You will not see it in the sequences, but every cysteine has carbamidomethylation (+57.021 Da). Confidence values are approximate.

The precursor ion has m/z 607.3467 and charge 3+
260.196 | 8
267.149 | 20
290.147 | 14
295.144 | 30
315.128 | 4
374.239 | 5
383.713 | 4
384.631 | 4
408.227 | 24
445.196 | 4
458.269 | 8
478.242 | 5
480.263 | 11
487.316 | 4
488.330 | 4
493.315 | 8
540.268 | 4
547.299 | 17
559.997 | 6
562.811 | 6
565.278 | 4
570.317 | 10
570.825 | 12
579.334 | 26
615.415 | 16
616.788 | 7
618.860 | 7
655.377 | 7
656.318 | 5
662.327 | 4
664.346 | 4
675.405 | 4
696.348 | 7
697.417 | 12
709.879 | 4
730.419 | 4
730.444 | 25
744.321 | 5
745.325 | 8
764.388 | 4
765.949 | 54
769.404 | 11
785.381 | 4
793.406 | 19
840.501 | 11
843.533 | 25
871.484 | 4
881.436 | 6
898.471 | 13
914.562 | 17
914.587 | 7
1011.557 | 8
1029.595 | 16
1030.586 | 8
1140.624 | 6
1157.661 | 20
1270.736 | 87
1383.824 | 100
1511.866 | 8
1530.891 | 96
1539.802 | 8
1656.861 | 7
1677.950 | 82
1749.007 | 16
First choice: AAFFLIQDALDKNLIK (99%)
Mods: none | Molecular formula: C86H138N20O23 | Calculated mass: 1819.0244 Da | Precursor mass error: -3.3 ppm | Cleavages seen: 13 of 15 | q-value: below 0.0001 | Order taken from the database: N13-L14, I15-K16
Fragment ions: 260.196 y2 | 487.316 y4 | 615.415 y5 | 730.444 y6 | 843.533 y7 | 914.562 y8 | 1029.595 y9 | 1157.661 y10 | 579.334 y10++ | 1270.736 y11 | 1383.824 y12 | 1530.891 y13 | 765.949 y13++ | 1677.950 y14 | 1749.007 y15 | 290.147 b3 | 1140.624 y10-NH3 | 570.317 y10-H2O++ | 570.825 y10-NH3++ | 267.149 internal FF-CO | 295.144 internal FF | 315.128 internal QDA | 408.227 internal FFL

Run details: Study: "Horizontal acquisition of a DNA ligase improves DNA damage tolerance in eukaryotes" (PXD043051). Sampled organism(s): Adineta vaga. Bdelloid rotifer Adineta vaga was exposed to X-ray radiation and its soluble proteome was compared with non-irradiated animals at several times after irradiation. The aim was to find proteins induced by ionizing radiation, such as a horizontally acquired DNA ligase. Experimental condition: material: whole animal soluble protein extract. The enzyme used for digestion was trypsin. The instrument was timsTOF Pro.